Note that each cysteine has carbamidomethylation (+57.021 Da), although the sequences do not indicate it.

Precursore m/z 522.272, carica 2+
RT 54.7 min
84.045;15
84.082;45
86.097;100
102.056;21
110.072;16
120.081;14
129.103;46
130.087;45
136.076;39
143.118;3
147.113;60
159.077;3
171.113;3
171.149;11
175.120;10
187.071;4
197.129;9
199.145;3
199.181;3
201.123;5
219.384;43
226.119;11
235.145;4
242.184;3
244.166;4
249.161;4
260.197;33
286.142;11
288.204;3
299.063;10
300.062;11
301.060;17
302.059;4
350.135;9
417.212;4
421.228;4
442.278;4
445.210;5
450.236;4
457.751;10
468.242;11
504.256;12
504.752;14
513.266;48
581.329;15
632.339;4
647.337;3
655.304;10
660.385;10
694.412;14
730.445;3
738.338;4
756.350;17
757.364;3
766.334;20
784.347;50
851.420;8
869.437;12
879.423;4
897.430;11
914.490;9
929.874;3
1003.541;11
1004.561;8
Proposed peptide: EGYLLGEIK plus a sodium ion in place of a proton (+21.982 Da), site not determined 0.90
Interpreted peaks:
84.045  imm. E-H2O
84.082  imm. K-NH3
86.097  imm. L/I
102.056  a1
129.103  y1-H2O
130.087  y1-NH3
136.076  imm. Y
143.118  int LG-CO
147.113  y1
159.077  a2
171.113  int LG
187.071  b2
242.184  y2-H2O
260.197  y2
350.135  b3
445.210  b4-H2O
450.236  y4-H2O
457.751  y8²⁺
468.242  y4
513.266  prec-H2O²⁺
581.329  y5
694.412  y6
756.350  a7
766.334  b7-H2O
784.347  b7
869.437  a8
879.423  b8-H2O
897.430  b8
914.490  y8

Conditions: Sample source (organism): Drosophila melanogaster. Sample details: material: flight muscle. Enzyme: trypsin. The peptide ions were fragmented by HCD; the mass spectrometer was Q Exactive HF.